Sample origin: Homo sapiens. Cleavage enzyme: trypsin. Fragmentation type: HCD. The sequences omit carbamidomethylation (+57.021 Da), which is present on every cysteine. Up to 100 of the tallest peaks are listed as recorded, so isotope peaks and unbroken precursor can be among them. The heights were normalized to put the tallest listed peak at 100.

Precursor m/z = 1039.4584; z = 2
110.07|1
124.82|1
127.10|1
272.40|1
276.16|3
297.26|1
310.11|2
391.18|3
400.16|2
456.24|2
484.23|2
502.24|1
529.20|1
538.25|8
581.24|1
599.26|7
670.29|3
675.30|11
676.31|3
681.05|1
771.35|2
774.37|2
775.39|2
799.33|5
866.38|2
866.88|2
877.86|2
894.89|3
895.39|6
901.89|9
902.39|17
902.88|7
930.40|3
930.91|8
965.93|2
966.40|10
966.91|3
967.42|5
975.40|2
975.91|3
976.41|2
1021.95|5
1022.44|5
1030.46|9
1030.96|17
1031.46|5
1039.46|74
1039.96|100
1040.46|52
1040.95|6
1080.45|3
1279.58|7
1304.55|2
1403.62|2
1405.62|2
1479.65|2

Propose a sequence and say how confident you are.
  FAAGHDAEGSHSHVHFDEK, 0.99

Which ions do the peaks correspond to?
276.16 -> y2, 391.18 -> y3, 538.25 -> y4, 675.30 -> y5, 774.37 -> y6, 1279.58 -> y11, 1479.65 -> y13, 866.38 -> y15++, 894.89 -> y16++, 930.40 -> y17++, 965.93 -> y18++, 484.23 -> b5, 599.26 -> b6, 670.29 -> b7, 799.33 -> b8, 1080.45 -> b11, 1304.55 -> b13, 1403.62 -> b14, 901.89 -> b17++, 966.40 -> b18++, 581.24 -> b6-H2O, 456.24 -> a5, 1030.46 -> parent-H2O++, 1030.96 -> parent-NH3++, 1039.46 -> parent++, 310.11 -> int(GHD), 400.16 -> int(HFD), 529.20 -> int(HFDE), 110.07 -> imm(H), 676.31 -> y5 iso1, 866.88 -> y15++ iso1, 902.39 -> b17++ iso1, 902.88 -> b17++ iso2, 966.91 -> b18++ iso1, 967.42 -> b18++ iso2, 1031.46 -> parent-NH3++ iso1, 1039.96 -> parent++ iso1, 1040.46 -> parent++ iso2, 1040.95 -> parent++ iso3

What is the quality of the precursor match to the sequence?
The expected m/z is 1039.4592, making the error -0.8 ppm.

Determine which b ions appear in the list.
b5, b6, b7, b8, b11, b13, b14, b17 and b18.

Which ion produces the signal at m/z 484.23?
m/z 484.23 is b5: the first 5 residues (FAAGH), charge 1+.